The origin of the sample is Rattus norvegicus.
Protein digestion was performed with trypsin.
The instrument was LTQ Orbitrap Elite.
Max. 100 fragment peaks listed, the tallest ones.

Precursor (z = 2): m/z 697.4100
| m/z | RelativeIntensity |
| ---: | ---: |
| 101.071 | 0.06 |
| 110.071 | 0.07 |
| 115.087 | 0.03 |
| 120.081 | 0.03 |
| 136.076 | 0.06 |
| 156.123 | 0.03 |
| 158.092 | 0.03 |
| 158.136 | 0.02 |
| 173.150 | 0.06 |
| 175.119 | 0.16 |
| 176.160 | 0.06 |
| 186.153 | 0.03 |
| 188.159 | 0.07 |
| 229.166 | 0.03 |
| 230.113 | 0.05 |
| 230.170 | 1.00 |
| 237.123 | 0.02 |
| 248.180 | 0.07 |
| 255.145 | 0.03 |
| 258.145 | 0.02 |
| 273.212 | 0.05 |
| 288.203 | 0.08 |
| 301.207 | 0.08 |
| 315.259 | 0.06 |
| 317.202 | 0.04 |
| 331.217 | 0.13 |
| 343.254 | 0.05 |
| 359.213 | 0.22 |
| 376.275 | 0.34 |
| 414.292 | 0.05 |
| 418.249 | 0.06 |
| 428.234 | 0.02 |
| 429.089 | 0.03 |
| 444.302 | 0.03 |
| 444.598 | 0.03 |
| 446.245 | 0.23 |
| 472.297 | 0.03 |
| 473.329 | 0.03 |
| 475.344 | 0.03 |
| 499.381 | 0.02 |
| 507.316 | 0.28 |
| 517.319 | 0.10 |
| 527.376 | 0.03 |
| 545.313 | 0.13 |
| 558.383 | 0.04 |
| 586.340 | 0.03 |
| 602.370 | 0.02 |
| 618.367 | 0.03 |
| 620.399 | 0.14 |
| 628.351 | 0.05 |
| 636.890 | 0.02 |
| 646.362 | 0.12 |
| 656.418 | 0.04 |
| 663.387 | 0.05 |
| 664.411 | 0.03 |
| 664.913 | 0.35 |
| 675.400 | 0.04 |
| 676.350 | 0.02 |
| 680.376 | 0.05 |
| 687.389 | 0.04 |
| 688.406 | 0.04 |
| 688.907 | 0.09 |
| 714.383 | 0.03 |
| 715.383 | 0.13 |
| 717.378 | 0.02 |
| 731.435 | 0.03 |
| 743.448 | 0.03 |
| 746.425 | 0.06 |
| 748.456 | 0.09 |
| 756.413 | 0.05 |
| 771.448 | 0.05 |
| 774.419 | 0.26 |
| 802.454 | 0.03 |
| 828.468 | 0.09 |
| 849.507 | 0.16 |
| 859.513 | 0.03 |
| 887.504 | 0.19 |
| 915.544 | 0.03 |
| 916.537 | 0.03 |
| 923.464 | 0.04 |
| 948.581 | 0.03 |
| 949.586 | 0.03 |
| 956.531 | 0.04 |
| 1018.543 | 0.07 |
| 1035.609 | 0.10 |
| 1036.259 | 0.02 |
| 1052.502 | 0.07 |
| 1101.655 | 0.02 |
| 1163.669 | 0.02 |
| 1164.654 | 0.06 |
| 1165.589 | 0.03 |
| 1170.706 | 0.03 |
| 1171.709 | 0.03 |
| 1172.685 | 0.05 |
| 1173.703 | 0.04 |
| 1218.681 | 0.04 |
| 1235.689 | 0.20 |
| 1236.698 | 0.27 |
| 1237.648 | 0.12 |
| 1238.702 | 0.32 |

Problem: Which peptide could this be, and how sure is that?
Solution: [TMT6plex]-ESVTQIMK[TMT6plex] [firm]

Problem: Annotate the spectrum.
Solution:
* 230.170 = tag ion
* 376.275 = y1
* 507.316 = y2
* 774.419 = b5
* 446.245 = b2
* 359.213 = b1
* 887.504 = b6
* 849.507 = y5
* 620.399 = y3
* 545.313 = b3
* 331.217 = a1
* 646.362 = b4
* 1035.609 = y7
* 517.319 = a3
* 748.456 = y4
* 1018.543 = b7
* 101.071 = imm. Q
* 418.249 = a2
* 746.425 = a5
* 628.351 = b4-H2O
* 756.413 = b5-H2O
* 688.406 = prec-H2O^2
* 731.435 = y4-NH3
* 949.586 = y6 M+1
* 948.581 = y6
* 859.513 = a6
* 618.367 = a4
* 428.234 = b2-H2O

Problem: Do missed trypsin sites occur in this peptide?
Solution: Count: 0.

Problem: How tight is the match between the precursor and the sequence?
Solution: Against the calculated m/z of 697.4099, the error is +0.2 ppm.